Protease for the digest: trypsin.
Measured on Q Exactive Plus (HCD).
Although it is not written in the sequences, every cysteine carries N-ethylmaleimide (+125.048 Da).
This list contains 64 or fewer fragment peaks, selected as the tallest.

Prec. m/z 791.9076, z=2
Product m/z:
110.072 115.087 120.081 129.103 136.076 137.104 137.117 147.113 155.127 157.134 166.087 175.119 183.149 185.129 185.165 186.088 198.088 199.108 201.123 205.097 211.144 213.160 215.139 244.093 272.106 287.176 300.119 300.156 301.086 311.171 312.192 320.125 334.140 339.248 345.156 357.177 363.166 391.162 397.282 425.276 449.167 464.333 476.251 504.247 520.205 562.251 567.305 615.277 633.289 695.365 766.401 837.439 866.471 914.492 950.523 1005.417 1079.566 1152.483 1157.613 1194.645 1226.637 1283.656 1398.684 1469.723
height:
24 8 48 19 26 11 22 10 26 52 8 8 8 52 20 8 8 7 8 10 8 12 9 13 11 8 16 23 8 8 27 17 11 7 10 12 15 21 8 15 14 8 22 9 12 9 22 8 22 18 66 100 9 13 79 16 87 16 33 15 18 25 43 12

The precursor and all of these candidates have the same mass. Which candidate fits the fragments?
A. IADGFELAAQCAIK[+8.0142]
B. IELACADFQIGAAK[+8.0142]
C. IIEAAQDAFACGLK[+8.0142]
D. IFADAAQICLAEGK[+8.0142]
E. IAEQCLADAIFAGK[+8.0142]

Option A. Series b and y, matched ions: 17 for A, 2 for B, 2 for C, 2 for D and 4 for E.

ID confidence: confident
Fragment ions: {"y1": 155.127, "y3": 339.248, "y4": 567.305, "y5": 695.365, "y6": 766.401, "y7": 837.439, "y8": 950.523, "y9": 1079.566, "y10": 1226.637, "y11": 1283.656, "y12": 1398.684, "y13": 1469.723, "b2": 185.129, "b3": 300.156, "b4": 357.177, "b5": 504.247, "b6": 633.289, "y1-H2O": 137.117, "b6-H2O": 615.277, "a2": 157.134, "a5": 476.251, "int GF": 205.097, "int ADG": 244.093, "int DGF": 320.125, "int GFE": 334.140, "int ADGF": 391.162, "int DGFE": 449.167, "Imm-F": 120.081}